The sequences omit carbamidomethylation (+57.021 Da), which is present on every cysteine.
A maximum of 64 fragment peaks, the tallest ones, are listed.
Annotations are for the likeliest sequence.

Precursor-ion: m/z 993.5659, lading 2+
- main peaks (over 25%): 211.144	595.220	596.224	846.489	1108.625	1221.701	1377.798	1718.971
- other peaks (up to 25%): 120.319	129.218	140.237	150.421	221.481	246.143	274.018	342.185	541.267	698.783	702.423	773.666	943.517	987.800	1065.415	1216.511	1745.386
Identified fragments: 846.489 y7, 1108.625 y9, 1221.701 y10, 1377.798 y12, 1718.971 y15, 211.144 internal PL, 342.185 internal PLM
Match: MK[Label:13C(6)15N(2)]PLMGVIYVPLTDK[Label:13C(6)15N(2)]EK[Label:13C(6)15N(2)] - 90%
Formula: C72[13C]18H152N14[15N]6O24S2; Intensity explained: 52%; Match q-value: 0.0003; Protein: Protein-L-isoaspartate(D-aspartate) O-methyltransferase (PCMT1, P22061); Position in protein: 205-221

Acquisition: Species: Homo sapiens. The study identifies proteins that interact with PD-1 in Jurkat T cells expressing Twin-Strep-tagged PD-1 after contact with SILAC heavy-labelled Raji B cells, expressing or lacking PD-L1, that present the superantigen SEE. Cells were analysed before stimulation and after 2 min of stimulation, in three independent replicates. Sample conditions: strain: Jurkat T cells with heavy-labelled Raji B cells; material: PD-1-OST affinity-purified complexes from cell lysate; extract: Strep-Tactin affinity purification. enzyme=trypsin. Analysis was carried out on Orbitrap Fusion Lumos. Where isotope peaks gave a fragment's charge, it was converted to its singly charged m/z.